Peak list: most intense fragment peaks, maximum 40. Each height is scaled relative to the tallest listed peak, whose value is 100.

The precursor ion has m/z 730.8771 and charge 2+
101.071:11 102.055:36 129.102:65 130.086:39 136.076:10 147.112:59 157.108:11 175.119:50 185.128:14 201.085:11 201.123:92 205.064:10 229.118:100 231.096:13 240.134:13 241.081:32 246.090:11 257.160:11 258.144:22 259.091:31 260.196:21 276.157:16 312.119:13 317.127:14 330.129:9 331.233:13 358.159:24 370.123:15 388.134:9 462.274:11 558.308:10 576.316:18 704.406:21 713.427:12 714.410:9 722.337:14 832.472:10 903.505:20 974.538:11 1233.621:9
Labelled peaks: {"b2": 229.118, "a2": 201.123, "y1-H2O": 129.102, "y1": 147.112, "y1-NH3": 130.086, "imm(E)": 102.055, "int EE-H2O": 241.081, "int EE": 259.091, "b3": 358.159, "y6": 704.406, "y2": 260.196, "y8": 903.505, "y5": 576.316, "int EEE-H2O": 370.123, "int AL": 185.128, "int NMA": 317.127, "int EE-CO": 231.096, "int EEA-H2O": 312.119, "y3": 331.233, "int NM": 246.090, "y4": 462.274, "imm(Q)": 101.071, "int QK": 257.160, "y9": 974.538, "int EA": 201.085, "y7": 832.472, "int EEA": 330.129, "int EEE": 388.134}
Leading candidate: VEEEAAQKNMALK
Estimated confidence: 99%
Elemental formula: C61H105N17O22S | Calculated mass: 1459.7341 Da | Mass error: +3.8 ppm | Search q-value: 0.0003

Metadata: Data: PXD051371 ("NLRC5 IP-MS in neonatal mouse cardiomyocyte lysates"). Sample origin: Mus musculus. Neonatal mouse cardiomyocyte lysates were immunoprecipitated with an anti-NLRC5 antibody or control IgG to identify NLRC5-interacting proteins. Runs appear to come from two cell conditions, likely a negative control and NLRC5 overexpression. Proteins were digested with trypsin. Spectra were acquired by HCD fragmentation; the instrument was Q Exactive HF.